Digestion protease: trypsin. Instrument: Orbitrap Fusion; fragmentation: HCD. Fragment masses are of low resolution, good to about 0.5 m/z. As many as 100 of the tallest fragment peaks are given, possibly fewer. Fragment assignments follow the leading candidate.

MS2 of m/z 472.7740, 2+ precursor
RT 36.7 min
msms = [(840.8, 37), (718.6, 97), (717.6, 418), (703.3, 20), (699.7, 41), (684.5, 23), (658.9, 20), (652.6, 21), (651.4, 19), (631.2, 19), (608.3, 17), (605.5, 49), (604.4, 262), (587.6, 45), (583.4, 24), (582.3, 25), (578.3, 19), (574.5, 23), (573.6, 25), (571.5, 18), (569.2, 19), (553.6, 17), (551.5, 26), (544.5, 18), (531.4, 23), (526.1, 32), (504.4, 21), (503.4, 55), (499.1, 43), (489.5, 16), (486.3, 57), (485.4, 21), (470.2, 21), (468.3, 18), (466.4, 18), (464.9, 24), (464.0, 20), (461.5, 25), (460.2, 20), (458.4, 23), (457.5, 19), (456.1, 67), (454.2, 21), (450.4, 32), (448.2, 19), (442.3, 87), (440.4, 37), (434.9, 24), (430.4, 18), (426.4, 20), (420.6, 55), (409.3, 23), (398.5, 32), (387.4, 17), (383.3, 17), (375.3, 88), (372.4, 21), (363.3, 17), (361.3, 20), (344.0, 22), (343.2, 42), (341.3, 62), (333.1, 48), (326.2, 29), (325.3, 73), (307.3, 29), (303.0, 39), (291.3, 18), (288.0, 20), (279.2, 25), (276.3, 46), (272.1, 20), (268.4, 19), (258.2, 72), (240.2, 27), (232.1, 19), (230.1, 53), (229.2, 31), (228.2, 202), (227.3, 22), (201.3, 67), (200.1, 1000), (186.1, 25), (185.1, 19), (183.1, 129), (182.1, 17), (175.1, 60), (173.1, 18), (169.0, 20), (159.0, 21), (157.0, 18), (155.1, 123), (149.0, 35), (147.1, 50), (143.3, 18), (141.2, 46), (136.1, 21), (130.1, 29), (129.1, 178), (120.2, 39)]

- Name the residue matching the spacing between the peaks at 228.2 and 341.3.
  With a residue mass of 113.1, leucine or isoleucine (L/I) matches the gap of 113.1.

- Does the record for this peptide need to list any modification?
  Negative.

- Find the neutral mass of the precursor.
  The neutral mass is 943.533 Da, from (m/z − 1.00728) × 2.

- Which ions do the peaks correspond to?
  276.3 is y2 +EK; 375.3 is y3 +V; 503.4 is y4 +Q; 604.4 is y5 +T; 717.6 is y6 +I; 228.2 is b2 +NI; 341.3 is b3 +I; 442.3 is b4 +T; 129.1 is y1-H2O; 258.2 is y2-H2O; 485.4 is y4-H2O; 486.3 is y4-NH3; 200.1 is a2; 504.4 is y4 M+1; 605.5 is y5 M+1; 718.6 is y6 M+1

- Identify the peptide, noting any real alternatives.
  NIITQVEK, high, 99%

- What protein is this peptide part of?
  Flagellin (TK0001_5657, A0A2N9AY27), residues 497 to 504.

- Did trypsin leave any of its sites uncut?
  Missed sites: 0.